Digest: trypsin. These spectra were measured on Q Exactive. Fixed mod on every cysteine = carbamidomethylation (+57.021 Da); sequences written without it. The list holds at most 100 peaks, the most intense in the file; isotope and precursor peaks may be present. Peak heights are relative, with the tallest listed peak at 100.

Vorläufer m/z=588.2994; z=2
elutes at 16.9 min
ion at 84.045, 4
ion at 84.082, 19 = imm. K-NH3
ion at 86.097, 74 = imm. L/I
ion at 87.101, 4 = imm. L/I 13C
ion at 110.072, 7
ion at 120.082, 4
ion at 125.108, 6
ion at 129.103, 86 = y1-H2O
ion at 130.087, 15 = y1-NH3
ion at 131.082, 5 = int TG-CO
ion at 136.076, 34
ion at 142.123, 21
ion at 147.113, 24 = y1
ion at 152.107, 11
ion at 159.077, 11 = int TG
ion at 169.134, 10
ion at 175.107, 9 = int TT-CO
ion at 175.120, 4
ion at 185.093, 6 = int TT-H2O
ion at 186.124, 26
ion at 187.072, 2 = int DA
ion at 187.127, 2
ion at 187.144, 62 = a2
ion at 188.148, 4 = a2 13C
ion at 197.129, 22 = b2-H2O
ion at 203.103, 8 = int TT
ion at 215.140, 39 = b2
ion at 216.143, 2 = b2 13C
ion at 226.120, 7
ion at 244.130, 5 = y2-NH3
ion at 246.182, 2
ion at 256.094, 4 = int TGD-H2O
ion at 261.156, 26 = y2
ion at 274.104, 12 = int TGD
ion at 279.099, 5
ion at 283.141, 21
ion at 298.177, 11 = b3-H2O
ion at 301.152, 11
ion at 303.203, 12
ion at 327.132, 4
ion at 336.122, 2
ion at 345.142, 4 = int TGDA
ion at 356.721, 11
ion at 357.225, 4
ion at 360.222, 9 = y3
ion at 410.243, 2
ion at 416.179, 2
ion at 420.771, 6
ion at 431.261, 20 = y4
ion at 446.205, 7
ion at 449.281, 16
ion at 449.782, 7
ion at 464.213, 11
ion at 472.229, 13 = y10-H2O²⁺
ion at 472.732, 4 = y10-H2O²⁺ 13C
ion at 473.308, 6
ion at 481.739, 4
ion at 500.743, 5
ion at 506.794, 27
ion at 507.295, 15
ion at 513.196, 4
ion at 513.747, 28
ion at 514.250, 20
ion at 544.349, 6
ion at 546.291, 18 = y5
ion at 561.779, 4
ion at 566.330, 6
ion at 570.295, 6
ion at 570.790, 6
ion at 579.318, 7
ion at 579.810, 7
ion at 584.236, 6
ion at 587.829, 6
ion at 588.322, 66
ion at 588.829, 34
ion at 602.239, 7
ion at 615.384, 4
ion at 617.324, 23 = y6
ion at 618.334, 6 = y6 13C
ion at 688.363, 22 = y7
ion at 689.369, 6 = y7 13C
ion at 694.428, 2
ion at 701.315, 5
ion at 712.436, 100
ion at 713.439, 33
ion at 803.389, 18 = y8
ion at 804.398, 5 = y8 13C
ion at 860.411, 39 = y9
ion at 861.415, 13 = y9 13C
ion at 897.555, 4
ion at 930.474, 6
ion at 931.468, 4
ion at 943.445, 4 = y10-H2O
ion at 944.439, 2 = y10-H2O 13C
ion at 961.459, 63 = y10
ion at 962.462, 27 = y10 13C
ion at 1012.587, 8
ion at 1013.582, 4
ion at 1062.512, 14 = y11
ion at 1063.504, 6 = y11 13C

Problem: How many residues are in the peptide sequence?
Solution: It has 12 residues.

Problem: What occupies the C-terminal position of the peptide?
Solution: K, lysine.

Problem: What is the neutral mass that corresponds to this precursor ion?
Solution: The value is 1174.584 Da, the product of (m/z − 1.00728) and 2.

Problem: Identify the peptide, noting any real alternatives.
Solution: LTTGDAADAVNK
Estimated probability: 0.99